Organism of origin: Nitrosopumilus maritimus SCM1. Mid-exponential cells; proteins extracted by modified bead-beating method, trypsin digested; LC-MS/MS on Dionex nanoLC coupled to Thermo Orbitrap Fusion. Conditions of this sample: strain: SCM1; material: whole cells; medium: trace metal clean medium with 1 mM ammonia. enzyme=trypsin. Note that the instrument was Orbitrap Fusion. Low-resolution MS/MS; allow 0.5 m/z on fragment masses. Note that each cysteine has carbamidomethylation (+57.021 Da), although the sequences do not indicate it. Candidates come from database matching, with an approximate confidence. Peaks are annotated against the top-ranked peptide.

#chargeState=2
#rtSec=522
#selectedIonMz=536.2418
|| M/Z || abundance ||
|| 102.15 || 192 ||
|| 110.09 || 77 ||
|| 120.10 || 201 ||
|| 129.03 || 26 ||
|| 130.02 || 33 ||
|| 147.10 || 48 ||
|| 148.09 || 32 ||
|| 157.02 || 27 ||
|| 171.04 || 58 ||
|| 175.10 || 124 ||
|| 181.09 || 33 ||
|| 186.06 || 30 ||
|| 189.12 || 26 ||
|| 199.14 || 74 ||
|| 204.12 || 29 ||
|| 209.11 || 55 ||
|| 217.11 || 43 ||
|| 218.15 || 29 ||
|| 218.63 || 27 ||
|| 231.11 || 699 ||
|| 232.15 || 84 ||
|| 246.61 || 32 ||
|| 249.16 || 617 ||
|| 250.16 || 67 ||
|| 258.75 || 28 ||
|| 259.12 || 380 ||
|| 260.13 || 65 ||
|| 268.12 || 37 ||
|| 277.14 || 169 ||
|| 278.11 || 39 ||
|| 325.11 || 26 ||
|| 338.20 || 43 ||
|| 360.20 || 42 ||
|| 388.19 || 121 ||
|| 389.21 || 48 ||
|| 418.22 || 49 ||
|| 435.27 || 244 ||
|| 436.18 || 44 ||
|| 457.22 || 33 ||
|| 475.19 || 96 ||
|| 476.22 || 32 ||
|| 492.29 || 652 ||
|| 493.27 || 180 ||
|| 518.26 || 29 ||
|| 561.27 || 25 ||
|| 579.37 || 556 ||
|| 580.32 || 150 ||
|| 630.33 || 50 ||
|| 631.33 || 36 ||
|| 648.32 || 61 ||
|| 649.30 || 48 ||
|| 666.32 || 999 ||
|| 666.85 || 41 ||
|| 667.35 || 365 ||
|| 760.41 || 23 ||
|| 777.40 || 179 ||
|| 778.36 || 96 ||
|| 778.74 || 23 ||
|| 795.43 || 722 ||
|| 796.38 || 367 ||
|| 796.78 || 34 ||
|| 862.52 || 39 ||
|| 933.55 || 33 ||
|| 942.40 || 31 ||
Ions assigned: 102.15 is a1; 120.10 is Imm-F; 175.10 is y1; 249.16 is a2; 259.12 is b2-H2O; 277.14 is b2; 338.20 is y2; 388.19 is b3-H2O; 418.22 is y3-NH3; 435.27 is y3; 436.18 is y3 isotope; 475.19 is b4-H2O; 476.22 is b4-H2O isotope; 492.29 is y4; 493.27 is b4; 561.27 is y5-H2O; 579.37 is y5; 648.32 is y6-H2O; 666.32 is y6; 777.40 is y7-H2O; 795.43 is y7; 796.38 is y7 isotope; 942.40 is y8
Best hit: EFESSGPYR
Confidence: 0.99
Modifications: none
Theoretical neutral mass: 1070.4669 Da
Precursor mass error: +2.0 ppm
Explained intensity: 68%
Bond coverage: 8 of 8
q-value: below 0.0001
Source protein: DNA-directed RNA polymerase subunit beta (Nmar_0347, A9A459)
Protein's organism: Nitrosopumilus maritimus
Observed mass: 1070.469 Da